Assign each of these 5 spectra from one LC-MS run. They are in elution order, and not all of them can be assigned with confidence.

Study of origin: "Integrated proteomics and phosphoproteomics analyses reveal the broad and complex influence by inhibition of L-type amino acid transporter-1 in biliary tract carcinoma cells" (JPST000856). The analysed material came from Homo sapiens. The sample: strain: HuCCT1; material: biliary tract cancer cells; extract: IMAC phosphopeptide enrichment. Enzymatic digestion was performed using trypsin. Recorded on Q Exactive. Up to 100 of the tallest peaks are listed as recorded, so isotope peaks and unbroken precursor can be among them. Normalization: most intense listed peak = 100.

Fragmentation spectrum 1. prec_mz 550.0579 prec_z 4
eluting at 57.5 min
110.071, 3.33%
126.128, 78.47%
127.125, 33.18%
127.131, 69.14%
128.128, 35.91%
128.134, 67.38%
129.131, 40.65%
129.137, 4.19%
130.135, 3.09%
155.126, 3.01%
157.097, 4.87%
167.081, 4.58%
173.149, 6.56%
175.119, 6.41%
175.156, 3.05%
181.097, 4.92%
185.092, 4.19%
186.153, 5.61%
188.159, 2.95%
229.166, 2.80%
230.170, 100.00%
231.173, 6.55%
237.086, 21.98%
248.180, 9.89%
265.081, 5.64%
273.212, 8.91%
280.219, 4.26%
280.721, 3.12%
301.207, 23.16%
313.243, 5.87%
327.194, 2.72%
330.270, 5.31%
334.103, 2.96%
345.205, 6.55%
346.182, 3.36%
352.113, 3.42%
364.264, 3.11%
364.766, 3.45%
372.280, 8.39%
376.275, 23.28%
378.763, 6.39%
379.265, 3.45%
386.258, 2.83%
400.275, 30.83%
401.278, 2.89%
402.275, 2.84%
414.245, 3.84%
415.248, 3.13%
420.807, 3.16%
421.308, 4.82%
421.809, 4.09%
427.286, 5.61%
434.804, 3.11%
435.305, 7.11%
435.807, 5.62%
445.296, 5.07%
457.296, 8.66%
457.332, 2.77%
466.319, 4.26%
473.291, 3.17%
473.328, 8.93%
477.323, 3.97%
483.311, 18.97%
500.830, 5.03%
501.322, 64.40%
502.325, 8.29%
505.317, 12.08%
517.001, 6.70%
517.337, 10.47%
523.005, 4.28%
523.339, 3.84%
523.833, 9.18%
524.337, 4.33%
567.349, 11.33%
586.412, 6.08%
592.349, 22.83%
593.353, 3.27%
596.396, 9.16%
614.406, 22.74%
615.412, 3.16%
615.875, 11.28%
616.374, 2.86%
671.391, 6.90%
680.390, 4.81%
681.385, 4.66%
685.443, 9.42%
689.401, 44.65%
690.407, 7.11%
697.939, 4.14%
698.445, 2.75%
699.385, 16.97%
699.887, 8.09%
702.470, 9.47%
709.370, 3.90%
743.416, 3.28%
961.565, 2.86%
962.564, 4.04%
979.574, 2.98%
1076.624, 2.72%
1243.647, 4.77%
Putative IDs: {"[TMT6plex]-AVTIANS[Phospho]PSK[TMT6plex]PSEK[TMT6plex] selected as M+1": 0.90}
Peak assignments: 126.13 [reporter], 127.13 [reporter], 127.13 [reporter], 128.13 [reporter], 128.13 [reporter], 129.13 [reporter], 129.14 [reporter], 130.14 [reporter], 157.10 [int(PS-28)], 167.08 [int(PS-18)], 185.09 [int(PS)], 230.17 [intact tag], 231.17 [intact tag+i], 273.21 [a1], 301.21 [b1], 345.21 [y4(2+)], 372.28 [a2], 376.28 [y1], 400.28 [b2], 401.28 [b2+i], 427.29 [int(SK[TMT6plex]-18)], 445.30 [int(SK[TMT6plex])], 473.33 [a3], 483.31 [b3-18], 501.32 [b3], 502.33 [b3+i], 505.32 [y2], 523.83 [y5(2+)], 524.34 [y5(2+)+i], 567.35 [y6(2+)], 586.41 [a4], 592.35 [y3], 593.35 [y3+i], 596.40 [b4-18], 614.41 [b4], 615.41 [b4+i], 615.88 [y7(2+)], 616.37 [y7(2+)+i], 671.39 [y4-18], 685.44 [b5], 689.40 [y4], 690.41 [y4+i]

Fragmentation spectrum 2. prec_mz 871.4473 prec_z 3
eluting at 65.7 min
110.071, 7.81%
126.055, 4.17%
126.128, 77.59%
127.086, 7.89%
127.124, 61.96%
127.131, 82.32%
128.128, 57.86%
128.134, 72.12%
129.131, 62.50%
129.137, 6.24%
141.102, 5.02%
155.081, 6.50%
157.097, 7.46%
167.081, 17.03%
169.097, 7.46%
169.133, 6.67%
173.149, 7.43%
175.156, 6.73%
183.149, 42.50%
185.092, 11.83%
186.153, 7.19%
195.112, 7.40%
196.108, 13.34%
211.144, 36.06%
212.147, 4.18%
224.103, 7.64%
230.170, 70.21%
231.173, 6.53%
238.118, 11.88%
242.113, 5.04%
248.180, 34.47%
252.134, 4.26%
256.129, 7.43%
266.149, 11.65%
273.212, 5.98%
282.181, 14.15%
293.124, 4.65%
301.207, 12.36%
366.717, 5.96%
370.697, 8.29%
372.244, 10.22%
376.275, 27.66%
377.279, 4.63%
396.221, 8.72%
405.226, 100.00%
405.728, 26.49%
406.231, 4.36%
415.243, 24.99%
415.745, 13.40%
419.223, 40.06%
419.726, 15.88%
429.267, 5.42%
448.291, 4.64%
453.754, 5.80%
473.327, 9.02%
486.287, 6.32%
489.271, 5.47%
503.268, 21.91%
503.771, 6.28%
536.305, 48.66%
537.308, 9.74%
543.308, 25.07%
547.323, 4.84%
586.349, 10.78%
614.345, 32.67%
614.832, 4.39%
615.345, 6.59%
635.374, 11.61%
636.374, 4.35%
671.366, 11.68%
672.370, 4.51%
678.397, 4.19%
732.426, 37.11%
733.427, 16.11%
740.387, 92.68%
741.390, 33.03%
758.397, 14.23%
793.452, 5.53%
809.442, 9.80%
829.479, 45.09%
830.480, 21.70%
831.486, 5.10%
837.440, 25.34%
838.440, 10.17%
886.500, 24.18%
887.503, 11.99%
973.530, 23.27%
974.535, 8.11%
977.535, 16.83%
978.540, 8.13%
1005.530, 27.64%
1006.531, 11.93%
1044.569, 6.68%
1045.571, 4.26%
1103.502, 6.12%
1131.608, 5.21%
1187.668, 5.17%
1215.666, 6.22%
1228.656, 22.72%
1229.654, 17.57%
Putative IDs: {"[TMT6plex]-AAGGGAGS[Phospho]PPAPLAPSASGPPVC[Carbamidomethyl]K[TMT6plex]": 0.99}
Protein: Coiled-coil domain-containing protein 120 (CCDC120, Q96HB5)
Position in protein: 369-392
Organism: Homo sapiens
Peak assignments: 126.13 [reporter], 127.09 [int(GP-28)], 127.12 [reporter], 127.13 [reporter], 128.13 [reporter], 128.13 [reporter], 129.13 [reporter], 129.14 [reporter], 141.10 [int(PA-28)], 155.08 [int(GP)], 157.10 [int(PS-28)], 167.08 [int(PS-18)], 169.10 [int(PA)], 183.15 [int(PL-28)], 185.09 [int(PS)], 195.11 [int(PP)], 211.14 [int(PL)], 212.15 [int(PL)+i], 224.10 [int(SGP-18)], 230.17 [intact tag], 231.17 [intact tag+i], 238.12 [int(APS-18)], 242.11 [int(SGP)], 252.13 [int(GPP)], 256.13 [int(APS)], 266.15 [int(PPA)], 273.21 [a1], 282.18 [int(APL)], 301.21 [b1], 366.72 [y4(2+)], 372.24 [b2], 376.28 [y1], 377.28 [y1+i], 415.24 [y5(2+)], 415.75 [y5(2+)+i], 429.27 [b3], 486.29 [b4], 536.31 [y2], 537.31 [y2+i], 543.31 [b5], 547.32 [int(PPAPLA)], 586.35 [a6], 614.35 [b6], 614.83 [y10(2+)], 615.35 [b6+i], 635.37 [y3], 636.37 [y3+i], 671.37 [b7], 672.37 [b7+i], 732.43 [y4], 733.43 [y4+i], 740.39 [b8-98], 741.39 [b8-98+i], 829.48 [y5], 830.48 [y5+i], 831.49 [y5+2i], 837.44 [b9-98], 838.44 [b9-98+i], 886.50 [y6], 887.50 [y6+i], 973.53 [y7], 974.54 [y7+i], 1005.53 [b11-98], 1006.53 [b11-98+i], 1044.57 [y8], 1045.57 [y8+i], 1103.50 [b11], 1131.61 [y9], 1215.67 [b13-98], 1228.66 [y10], 1229.65 [y10+i]

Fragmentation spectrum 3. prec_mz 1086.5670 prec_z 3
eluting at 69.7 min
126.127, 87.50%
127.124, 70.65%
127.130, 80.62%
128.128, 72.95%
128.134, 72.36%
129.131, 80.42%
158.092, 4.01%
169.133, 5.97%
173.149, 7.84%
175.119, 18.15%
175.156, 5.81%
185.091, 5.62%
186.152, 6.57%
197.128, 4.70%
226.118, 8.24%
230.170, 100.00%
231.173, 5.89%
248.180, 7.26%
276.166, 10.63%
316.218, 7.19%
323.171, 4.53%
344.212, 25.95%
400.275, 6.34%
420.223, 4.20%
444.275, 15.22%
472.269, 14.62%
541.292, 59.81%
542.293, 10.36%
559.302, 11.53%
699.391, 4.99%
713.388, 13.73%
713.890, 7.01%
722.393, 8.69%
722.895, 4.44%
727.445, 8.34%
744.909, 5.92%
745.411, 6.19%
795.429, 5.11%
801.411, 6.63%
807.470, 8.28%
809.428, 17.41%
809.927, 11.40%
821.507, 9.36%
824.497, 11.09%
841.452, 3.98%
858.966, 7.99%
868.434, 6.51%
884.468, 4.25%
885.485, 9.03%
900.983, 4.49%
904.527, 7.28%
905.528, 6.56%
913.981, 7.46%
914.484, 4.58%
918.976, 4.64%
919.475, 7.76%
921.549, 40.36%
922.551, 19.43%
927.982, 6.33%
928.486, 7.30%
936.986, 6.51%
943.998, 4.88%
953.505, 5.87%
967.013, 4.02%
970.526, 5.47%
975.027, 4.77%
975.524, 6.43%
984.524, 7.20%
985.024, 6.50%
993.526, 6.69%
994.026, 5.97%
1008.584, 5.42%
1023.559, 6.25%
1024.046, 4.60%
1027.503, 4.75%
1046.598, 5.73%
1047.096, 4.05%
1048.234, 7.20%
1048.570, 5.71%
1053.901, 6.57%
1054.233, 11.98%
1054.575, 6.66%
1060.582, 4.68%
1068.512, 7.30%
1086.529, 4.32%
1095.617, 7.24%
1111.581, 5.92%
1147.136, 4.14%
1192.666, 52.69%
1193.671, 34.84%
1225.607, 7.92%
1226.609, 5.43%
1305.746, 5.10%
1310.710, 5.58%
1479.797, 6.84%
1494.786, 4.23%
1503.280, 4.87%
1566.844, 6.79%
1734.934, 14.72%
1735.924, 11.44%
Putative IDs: {"[TMT6plex]-NQSPT[Phospho]EAEK[TMT6plex]PASSSLPSSPPPQLLTR": 0.60, "[TMT6plex]-NQS[Phospho]PTEAEK[TMT6plex]PASSSLPSSPPPQLLTR": 0.40}
Same sequence; the site is what is uncertain.
Protein: Nuclear pore complex protein Nup88 (NUP88, Q99567)
Position in protein: 33-58
Organism: Homo sapiens
Peak assignments for the leading candidate: 126.13 [reporter], 127.12 [reporter], 127.13 [reporter], 128.13 [reporter], 128.13 [reporter], 129.13 [reporter], 158.09 [y1-17], 175.12 [y1], 185.09 [int(SP)], 226.12 [int(PQ)], 230.17 [intact tag], 231.17 [intact tag+i], 276.17 [y2], 316.22 [a1], 323.17 [int(PPQ)], 344.21 [b1], 420.22 [int(PPPQ)], 444.28 [a2], 472.27 [b2], 541.29 [b3-18], 542.29 [b3-18+i], 559.30 [b3], 713.39 [b9-98(2+)], 713.89 [b9-98(2+)+i], 727.45 [y6], 807.47 [y7-17], 824.50 [y7], 858.97 [y17-18(2+)], 868.43 [b6-98], 884.47 [b13-98(2+)], 904.53 [y8-17], 905.53 [y8-17+i], 921.55 [y8], 922.55 [y8+i], 927.98 [b14-98(2+)], 928.49 [b14-98(2+)+i], 984.52 [b15-98(2+)], 985.02 [b15-98(2+)+i], 1008.58 [y9], 1046.60 [y18(2+)], 1047.10 [y18(2+)+i], 1053.90 [precursor-98(3+)], 1054.23 [precursor-98(3+)+i], 1054.58 [precursor-98(3+)+2i], 1068.51 [b8-98], 1095.62 [y10], 1192.67 [y11], 1193.67 [y11+i], 1305.75 [y12], 1566.84 [y15], 1734.93 [y17], 1735.92 [y17+i]

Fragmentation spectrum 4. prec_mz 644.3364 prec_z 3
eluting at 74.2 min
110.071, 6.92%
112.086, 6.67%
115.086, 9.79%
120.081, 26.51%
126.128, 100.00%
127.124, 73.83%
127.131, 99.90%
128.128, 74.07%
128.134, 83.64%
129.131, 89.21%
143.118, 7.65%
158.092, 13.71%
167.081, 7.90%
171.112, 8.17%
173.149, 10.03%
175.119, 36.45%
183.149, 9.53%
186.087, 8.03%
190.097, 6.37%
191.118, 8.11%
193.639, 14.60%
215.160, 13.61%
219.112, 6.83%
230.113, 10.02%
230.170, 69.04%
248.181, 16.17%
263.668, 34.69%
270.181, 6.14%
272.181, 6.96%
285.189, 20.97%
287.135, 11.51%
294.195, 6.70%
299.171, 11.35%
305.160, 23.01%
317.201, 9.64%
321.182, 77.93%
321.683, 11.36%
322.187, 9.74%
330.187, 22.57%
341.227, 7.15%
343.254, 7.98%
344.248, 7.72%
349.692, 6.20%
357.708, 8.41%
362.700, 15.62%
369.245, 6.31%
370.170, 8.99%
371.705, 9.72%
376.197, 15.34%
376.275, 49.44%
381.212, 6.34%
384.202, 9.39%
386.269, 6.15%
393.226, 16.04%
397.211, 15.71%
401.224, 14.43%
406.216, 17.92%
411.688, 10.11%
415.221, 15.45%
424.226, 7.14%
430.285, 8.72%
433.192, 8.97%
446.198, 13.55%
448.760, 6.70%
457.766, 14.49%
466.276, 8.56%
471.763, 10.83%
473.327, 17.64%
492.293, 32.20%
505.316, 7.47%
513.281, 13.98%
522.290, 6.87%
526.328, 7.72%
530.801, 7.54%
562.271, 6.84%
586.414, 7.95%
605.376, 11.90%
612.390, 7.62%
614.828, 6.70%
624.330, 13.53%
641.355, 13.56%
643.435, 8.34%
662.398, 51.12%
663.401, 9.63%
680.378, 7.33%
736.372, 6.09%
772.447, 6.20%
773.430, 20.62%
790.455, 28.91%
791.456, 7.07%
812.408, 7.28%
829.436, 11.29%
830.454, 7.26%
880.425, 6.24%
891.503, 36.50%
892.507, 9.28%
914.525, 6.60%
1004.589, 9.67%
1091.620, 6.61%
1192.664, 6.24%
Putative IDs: {"[TMT6plex]-RAS[Phospho]DTSLTQGIVAFR": 0.95}
Protein: Serine/threonine-protein kinase SIK2 (SIK2, Q9H0K1)
Position in protein: 585-599
Organism: Homo sapiens
Peak assignments: 112.09 [immonium R-17], 120.08 [immonium F], 126.13 [reporter], 127.12 [reporter], 127.13 [reporter], 128.13 [reporter], 128.13 [reporter], 129.13 [reporter], 143.12 [int(GI-28)], 158.09 [y1-17], 171.11 [int(GI)], 175.12 [y1], 186.09 [int(QG)], 191.12 [int(AF-28)], 193.64 [b1(2+)], 219.11 [int(AF)], 230.11 [int(TQ)], 230.17 [intact tag], 263.67 [b3-98(2+)], 270.18 [int(GIV)], 287.14 [int(TQG)], 299.17 [int(QGI)], 305.16 [y2-17], 321.18 [b4-98(2+)], 321.68 [b4-98(2+)+i], 322.19 [b4-98(2+)+2i], 370.17 [b4(2+)], 371.71 [b5-98(2+)], 376.20 [y3-17], 386.27 [b1], 393.23 [y3], 411.69 [b5-18(2+)], 415.22 [b6-98(2+)], 471.76 [b7-98(2+)], 492.29 [y4], 522.29 [b8-98(2+)], 526.33 [b3-98], 562.27 [b8-18(2+)], 605.38 [y5], 614.83 [b10-98(2+)], 641.36 [b4-98], 662.40 [y6], 663.40 [y6+i], 773.43 [y7-17], 790.46 [y7], 791.46 [y7+i], 829.44 [b6-98], 891.50 [y8], 892.51 [y8+i], 1004.59 [y9], 1091.62 [y10], 1192.66 [y11]

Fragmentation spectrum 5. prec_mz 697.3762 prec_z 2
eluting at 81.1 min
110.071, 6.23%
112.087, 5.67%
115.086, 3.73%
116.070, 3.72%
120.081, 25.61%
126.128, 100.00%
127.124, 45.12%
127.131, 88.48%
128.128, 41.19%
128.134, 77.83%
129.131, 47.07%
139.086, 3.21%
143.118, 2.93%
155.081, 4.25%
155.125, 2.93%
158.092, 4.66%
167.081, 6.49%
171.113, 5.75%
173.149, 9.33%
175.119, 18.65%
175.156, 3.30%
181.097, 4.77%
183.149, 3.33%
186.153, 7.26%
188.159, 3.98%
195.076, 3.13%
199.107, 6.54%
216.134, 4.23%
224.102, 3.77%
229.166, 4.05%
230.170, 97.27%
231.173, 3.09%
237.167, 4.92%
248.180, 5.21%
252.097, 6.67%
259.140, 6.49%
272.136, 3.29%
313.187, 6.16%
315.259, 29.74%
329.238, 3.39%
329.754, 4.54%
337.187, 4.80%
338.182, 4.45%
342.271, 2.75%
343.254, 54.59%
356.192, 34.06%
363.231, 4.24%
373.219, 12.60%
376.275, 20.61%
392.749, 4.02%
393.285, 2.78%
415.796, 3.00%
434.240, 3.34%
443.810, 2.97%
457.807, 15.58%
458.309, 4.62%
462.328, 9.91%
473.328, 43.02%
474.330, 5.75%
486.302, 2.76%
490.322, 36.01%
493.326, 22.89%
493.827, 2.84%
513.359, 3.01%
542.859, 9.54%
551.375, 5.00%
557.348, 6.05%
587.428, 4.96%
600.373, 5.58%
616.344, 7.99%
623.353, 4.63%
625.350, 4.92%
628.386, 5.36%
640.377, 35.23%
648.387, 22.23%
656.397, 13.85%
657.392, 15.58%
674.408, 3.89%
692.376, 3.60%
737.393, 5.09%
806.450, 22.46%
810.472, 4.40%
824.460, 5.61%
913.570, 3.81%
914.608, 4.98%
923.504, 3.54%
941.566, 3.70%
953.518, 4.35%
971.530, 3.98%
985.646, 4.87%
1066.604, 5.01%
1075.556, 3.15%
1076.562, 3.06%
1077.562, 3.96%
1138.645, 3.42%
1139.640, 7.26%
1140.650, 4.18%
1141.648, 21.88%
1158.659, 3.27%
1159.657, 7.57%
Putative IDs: {"[TMT6plex]-LFPS[Phospho]PGLPTR": 0.99}
Protein: Patatin-like phospholipase domain-containing protein 6 (PNPLA6, Q8IY17)
Position in protein: 351-360
Organism: Homo sapiens
Peak assignments: 112.09 [immonium R-17], 120.08 [immonium F], 126.13 [reporter], 127.12 [reporter], 127.13 [reporter], 128.13 [reporter], 128.13 [reporter], 129.13 [reporter], 158.09 [y1-17], 175.12 [y1], 230.17 [intact tag], 231.17 [intact tag+i], 259.14 [y2-17], 315.26 [a1], 343.25 [b1], 356.19 [y3-17], 373.22 [y3], 462.33 [a2], 486.30 [y4], 490.32 [b2], 623.35 [y6-17], 640.38 [y6], 648.39 [precursor-98(2+)], 656.40 [b4-98], 806.45 [y8-98], 810.47 [b6-98], 953.52 [y9-98]